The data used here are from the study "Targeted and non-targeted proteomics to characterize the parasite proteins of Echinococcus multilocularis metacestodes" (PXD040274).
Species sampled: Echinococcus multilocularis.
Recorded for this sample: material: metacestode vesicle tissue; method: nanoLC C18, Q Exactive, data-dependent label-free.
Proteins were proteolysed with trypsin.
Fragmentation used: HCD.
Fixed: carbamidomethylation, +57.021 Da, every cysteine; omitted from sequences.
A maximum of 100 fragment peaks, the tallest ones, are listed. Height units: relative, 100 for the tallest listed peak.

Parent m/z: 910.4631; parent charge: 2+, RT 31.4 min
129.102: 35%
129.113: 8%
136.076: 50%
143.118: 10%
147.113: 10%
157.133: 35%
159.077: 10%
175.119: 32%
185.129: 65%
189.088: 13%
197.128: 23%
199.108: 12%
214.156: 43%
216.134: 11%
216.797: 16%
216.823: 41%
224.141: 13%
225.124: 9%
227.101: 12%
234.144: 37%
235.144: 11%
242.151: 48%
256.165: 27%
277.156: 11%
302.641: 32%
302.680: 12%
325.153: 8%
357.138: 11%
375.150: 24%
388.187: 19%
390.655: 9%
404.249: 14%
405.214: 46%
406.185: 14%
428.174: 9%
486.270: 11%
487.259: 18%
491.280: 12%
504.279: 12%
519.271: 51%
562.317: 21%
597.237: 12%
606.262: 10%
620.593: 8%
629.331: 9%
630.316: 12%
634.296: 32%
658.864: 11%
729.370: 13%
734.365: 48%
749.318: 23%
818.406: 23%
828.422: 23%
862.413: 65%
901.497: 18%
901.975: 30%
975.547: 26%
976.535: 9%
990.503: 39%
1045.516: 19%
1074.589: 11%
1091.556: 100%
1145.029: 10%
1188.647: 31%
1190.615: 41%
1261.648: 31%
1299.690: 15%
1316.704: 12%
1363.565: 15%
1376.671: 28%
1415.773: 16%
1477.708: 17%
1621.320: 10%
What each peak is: {"175.119": "y1 +R", "406.185": "y3 +AC", "519.271": "y4 +I", "634.296": "y5 +D", "749.318": "y6 +D", "862.413": "y7 +L", "990.503": "y8 +K", "1091.556": "y9 +T", "1190.615": "y10 +V", "1261.648": "y11 +A", "1376.671": "y12 +D", "1477.708": "y13 +T", "818.406": "y15^2 +AS", "185.129": "b2 +AL", "256.165": "b3 +A", "630.316": "b7", "729.370": "b8 +V", "157.133": "a2", "375.150": "internal ASTD", "129.113": "immonium R"}
Putative peptide: ALASTDAVTKLDDIACR
Confidence: 99%
Chemical formula: C75H130N22O28S | Calculated monoisotopic mass: 1818.9146 Da | Error: -1.6 ppm | Bond coverage: 14 of 16 | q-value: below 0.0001 | Organism: Echinococcus multilocularis